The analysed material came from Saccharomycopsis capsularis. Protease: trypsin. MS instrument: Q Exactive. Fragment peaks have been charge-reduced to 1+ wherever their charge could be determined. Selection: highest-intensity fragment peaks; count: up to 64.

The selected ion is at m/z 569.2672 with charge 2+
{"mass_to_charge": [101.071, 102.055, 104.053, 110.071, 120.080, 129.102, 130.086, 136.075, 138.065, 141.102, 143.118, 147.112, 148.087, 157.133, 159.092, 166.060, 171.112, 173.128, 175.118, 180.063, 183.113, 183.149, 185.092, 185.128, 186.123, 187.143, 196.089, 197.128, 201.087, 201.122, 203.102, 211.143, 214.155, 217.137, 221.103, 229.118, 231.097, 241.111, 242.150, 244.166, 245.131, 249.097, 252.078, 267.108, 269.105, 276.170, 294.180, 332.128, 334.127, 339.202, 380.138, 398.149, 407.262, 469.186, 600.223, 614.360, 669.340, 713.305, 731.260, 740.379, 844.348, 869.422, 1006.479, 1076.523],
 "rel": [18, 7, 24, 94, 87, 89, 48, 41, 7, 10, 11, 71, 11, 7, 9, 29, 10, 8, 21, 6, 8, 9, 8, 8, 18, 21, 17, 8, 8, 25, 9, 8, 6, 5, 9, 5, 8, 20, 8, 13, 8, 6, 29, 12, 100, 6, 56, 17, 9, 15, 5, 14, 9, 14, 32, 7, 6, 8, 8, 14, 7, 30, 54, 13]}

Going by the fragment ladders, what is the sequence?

Precursor m/z 569.2672 at 2+ works out to 1136.520 Da neutral mass.

y series | from C-terminus | start H2O + H+ (19.018):
y1 147.112: +128.094 = K
y2 294.180: +147.068 = F
y3 407.262: +113.082 = L/I
y5 669.340: +262.078 = a mass that would fit D + F, or D + M(+15.99), or M + M
y6 740.379: +71.039 = A
y7 869.422: +129.043 = E
y8 1006.479: +137.057 = H
Last y ion to MH+: 131.05 = M

Here is the b series, read from the N-terminus and starting from a proton (1.007):
b2 269.105: +268.098 = a mass that would fit H + M
b3 398.149: +129.044 = E
b4 469.186: +71.037 = A
b5 600.223: +131.037 = M
b6 731.260: +131.037 = M
b7 844.348: +113.088 = L/I
Difference between MH+ less water and the last b ion: 275.17 = a mass that would fit F + K

The spectrum is assigned to MHEAMMLFK, calculated mass 1136.518 Da. Caveat: nothing in these steps tells L from I.

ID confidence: high, 99%
Explained peaks: y1 147.11 | y2 294.18 | y3 407.26 | y5 669.34 | y6 740.38 | y7 869.42 | y8 1006.48 | b2 269.11 | b3 398.15 | b4 469.19 | b5 600.22 | b6 731.26 | b7 844.35 | y1-H2O 129.10 | y1-NH3 130.09 | y2-H2O 276.17 | b3-H2O 380.14 | a2 241.11 | EA internal 201.09 | ML-CO internal 217.14 | ML internal 245.13 | HE-H2O internal 249.10 | HE internal 267.11 | EAM internal 332.13 | imm E 102.06 | imm M 104.05 | imm H 110.07 | imm F 120.08